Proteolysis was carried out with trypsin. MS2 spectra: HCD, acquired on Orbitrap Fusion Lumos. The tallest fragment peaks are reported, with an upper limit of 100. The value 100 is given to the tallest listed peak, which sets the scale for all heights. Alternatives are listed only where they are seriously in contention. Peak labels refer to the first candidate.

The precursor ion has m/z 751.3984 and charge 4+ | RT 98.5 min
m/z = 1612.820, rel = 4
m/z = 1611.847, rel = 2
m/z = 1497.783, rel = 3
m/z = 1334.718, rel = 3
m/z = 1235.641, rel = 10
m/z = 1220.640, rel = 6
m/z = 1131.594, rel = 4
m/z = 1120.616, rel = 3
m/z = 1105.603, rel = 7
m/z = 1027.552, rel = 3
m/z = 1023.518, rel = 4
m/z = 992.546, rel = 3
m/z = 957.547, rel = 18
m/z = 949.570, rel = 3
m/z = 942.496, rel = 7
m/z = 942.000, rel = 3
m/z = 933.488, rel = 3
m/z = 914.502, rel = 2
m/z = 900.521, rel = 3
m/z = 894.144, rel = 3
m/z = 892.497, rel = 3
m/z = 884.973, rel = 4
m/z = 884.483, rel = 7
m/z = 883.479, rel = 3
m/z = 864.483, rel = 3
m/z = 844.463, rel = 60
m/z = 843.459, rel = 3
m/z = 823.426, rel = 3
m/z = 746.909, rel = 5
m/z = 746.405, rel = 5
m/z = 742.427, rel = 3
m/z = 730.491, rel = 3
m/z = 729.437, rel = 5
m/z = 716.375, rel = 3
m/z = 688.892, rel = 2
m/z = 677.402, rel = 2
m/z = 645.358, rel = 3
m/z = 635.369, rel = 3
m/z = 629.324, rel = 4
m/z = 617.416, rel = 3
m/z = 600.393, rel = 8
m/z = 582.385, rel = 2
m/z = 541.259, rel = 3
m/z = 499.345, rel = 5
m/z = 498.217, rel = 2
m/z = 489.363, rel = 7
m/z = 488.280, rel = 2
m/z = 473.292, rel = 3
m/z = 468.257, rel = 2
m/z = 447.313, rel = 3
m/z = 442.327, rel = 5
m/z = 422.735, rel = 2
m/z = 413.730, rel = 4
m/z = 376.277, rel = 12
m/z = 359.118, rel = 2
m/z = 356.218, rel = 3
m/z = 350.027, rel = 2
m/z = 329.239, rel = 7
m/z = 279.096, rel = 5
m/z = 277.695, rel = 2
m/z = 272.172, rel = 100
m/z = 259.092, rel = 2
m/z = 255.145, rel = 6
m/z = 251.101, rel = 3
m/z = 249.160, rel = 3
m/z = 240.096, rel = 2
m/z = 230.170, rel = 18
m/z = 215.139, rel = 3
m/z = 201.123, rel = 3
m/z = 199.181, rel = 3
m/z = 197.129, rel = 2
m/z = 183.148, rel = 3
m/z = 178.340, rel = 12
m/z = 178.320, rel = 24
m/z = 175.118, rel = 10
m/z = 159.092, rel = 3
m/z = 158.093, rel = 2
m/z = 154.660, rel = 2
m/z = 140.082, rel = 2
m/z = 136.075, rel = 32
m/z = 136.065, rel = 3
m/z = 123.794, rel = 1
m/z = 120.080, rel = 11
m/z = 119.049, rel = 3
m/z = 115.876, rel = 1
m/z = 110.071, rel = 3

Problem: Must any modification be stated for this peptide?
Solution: Yes. To be listed: a TMT 6/10/11-plex tag on the N-terminus and a TMT 6/10/11-plex tag on K13.

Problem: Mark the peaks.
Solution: 136.08 = imm Y, 158.09 = y1-17, 175.12 = y1, 230.17 = tag ion, 251.10 = int(YD-28), 255.15 = y2-17, 272.17 = y2, 279.10 = int(YD), 329.24 = b1, 356.22 = int(IEL), 442.33 = b2, 473.29 = int(DK[+229.1629]), 499.35 = b3, 582.39 = b4-18, 600.39 = b4, 629.32 = y5, 635.37 = int(K[+229.1629]YN), 688.89 = y9^2, 729.44 = b5, 746.41 = y10^2, 746.91 = precursor-18^4, 844.46 = b6, 884.48 = y12^2, 933.49 = y13-17^2, 942.00 = y13^2, 957.55 = b7, 992.55 = b13^2, 1023.52 = y14^2, 1120.62 = b8, 1235.64 = b9

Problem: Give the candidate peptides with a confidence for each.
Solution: [+229.1629]-VLGTEDLYDYIDK[+229.1629]YNIELDPR [near certain]

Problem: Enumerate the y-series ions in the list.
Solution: y1, y2, y5, y9, y10, y12, y13 and y14.